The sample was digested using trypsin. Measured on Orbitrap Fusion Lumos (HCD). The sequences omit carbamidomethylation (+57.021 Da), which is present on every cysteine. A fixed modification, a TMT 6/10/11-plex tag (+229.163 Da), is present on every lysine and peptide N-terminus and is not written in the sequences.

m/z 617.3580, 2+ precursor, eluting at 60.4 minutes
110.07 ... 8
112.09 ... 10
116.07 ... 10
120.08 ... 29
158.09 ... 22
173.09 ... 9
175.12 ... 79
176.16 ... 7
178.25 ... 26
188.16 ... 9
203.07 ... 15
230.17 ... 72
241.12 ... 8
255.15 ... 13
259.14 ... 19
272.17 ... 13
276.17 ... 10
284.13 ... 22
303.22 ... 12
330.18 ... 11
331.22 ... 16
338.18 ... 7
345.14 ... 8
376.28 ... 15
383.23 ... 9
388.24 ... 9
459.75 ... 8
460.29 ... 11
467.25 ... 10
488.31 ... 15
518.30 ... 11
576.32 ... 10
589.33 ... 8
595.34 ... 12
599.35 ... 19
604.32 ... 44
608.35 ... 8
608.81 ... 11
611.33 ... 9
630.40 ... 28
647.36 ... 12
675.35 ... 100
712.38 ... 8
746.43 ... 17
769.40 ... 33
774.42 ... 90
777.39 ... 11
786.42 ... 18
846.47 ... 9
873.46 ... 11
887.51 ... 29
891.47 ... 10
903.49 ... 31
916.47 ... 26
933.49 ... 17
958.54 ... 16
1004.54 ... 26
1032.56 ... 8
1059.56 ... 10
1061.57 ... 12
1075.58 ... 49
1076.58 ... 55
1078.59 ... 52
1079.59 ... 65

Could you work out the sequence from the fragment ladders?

The precursor ion (m/z 617.3580, charge 2+) has a neutral mass of 1232.701 Da.

y ions: C-terminus first, starting mass water plus a proton (19.018):
y1 175.12: +156.10 = R
y2 276.17: +101.05 = T
y4 460.29: +184.12 = possibly A + L/I (order not shown)
y6 630.40: +170.11 = possibly A + V, or G + L/I (order not shown)
y8 846.47: +216.07 = possibly D + T, or E + S (order not shown)
y9 903.49: +57.02 = G
From the final y ion to the full peptide (MH+): 330.22 = T with the terminal +229.16

Here is the b series, read from the N-terminus and starting from a proton (1.007):
b1 331.22: +330.21 = T with the terminal +229.16
b2 388.24: +57.02 = G
b4 604.32: +216.08 = possibly D + T, or E + S (order not shown)
b5 675.35: +71.03 = A
b6 774.42: +99.07 = V
b7 887.51: +113.09 = L/I
b8 958.54: +71.03 = A
The whole peptide (MH+ - H2O) lies 257.16 above the last b ion, matching possibly R + T (order not shown)

Reading, N- to C-terminus: TG<gap 216.08>AVLATR (unresolved stretches are given as masses). Any L could be I.

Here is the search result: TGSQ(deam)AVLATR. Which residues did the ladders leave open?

SQ(deam) weighs 216.075, for the gap of 216.08.
Whole peptide: calculated 1232.693 Da, measured 1232.701.

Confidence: 0.98
Fragment annotation: 112.09 imm. R-NH3, 158.09 y1-NH3, 175.12 y1, 230.17 whole tag, 259.14 y2-NH3, 276.17 y2, 303.22 a1, 330.18 y3-NH3, 331.22 b1, 345.14 GSQ(deam)A internal, 388.24 b2, 460.29 y4, 576.32 a4, 604.32 b4, 608.35 prec-H2O++, 630.40 y6, 647.36 a5, 675.35 b5, 746.43 a6, 774.42 b6, 846.47 y8, 887.51 b7, 903.49 y9, 958.54 b8